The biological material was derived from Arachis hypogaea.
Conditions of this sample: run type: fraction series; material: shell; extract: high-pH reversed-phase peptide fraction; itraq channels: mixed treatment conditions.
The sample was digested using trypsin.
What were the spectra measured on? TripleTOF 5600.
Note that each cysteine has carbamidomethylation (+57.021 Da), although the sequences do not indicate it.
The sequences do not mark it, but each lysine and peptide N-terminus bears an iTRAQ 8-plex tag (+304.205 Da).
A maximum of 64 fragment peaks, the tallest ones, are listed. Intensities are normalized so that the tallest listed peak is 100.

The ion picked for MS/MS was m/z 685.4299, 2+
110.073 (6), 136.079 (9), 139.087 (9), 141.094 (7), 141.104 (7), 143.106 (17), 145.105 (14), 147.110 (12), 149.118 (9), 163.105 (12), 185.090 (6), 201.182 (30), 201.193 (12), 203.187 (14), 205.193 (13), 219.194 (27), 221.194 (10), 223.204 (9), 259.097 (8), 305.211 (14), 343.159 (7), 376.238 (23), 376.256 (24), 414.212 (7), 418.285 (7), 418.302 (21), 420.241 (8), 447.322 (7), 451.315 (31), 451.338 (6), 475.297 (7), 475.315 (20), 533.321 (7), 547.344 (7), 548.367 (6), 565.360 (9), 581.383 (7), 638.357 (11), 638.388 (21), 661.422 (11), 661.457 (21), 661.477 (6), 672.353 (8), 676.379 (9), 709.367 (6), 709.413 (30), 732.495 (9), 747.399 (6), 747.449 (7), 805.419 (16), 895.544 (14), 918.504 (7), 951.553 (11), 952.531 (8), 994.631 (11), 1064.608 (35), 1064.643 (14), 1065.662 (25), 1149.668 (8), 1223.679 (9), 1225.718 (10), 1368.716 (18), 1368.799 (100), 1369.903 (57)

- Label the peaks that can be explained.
  451.315: y1+ +K, 661.457: y3+ +PL, 732.495: y4+ +A, 895.544: y5+ +Y, 994.631: y6+ +V, 376.256: b1+ +A, 475.315: b2+ +V, 638.388: b3+ +Y, 709.413: b4+ +A, 447.322: a2+, 136.079: imm(Y), 305.211: intact tag

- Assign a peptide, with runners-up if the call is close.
  AVYAPLK [strong, 90%]

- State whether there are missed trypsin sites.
  None were missed.

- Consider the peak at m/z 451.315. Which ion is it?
  m/z: 451.315 | Ion: y1+ | Description: the last residue (K), charge 1+

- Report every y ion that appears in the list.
  y1, y3, y4, y5 and y6.

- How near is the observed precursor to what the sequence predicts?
  The theoretical m/z is 685.4368, which gives an error of -10.1 ppm.